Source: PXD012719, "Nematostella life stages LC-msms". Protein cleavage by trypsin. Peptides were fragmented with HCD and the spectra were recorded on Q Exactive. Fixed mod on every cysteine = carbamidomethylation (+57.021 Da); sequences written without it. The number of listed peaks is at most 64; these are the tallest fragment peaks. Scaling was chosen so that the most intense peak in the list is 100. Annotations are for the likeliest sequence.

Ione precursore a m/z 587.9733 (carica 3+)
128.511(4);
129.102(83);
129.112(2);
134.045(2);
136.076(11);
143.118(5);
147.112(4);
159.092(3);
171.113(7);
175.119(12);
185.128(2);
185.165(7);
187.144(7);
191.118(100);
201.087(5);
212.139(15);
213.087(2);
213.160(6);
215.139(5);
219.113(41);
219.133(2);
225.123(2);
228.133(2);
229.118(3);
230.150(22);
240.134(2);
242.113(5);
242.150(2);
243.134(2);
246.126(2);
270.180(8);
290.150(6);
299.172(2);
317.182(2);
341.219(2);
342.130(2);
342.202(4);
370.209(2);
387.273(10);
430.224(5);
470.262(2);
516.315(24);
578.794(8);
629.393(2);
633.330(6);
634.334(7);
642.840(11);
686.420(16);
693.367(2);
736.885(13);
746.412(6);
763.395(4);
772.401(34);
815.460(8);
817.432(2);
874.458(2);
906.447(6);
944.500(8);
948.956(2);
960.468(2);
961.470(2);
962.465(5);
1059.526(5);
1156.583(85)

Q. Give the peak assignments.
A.
- immonium R, 129.112
- int. GI-CO, 143.118
- int. GI, 171.113
- y1, 175.119
- int. IV-CO, 185.165
- a2, 191.118
- int. TK-H2O, 212.139
- int. PD, 213.087
- int. IV, 213.160
- int. IE-CO, 215.139
- b2, 219.113
- int. IE-H2O, 225.123
- int. TK, 230.150
- int. IE, 243.134
- b3, 290.150
- int. STK-H2O, 299.172
- int. STK, 317.182
- int. PDE, 342.130
- int. EIV, 342.202
- y3, 387.273
- y4, 516.315
- y10++, 578.794
- y5, 629.393
- y11-NH3++, 634.334
- y11++, 642.840
- y6, 686.420
- y12++, 693.367
- y13++, 736.885
- y14-H2O++, 763.395
- y14++, 772.401
- y7, 815.460
- y8, 944.500
- y9, 1059.526
- y10, 1156.583

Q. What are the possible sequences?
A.
#1 AFASTKPDEEGIEIVR [0.99]